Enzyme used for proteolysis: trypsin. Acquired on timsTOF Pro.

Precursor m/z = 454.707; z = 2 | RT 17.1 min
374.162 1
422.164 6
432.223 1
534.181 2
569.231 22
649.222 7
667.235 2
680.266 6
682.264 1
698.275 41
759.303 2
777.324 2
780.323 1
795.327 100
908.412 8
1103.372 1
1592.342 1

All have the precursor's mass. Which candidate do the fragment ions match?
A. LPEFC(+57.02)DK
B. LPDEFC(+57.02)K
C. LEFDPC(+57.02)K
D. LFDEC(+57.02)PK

Pick A, LPEFC(+57.02)DK. Per candidate, the matched b and y ions number 4 for A, 2 for B, 1 for C and 1 for D.

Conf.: confident, 99%
Fragment matches: 422.164 [y3] | 569.231 [y4] | 698.275 [y5] | 795.327 [y6] | 680.266 [y5-18] | 777.324 [y6-18] | 908.412 [parent]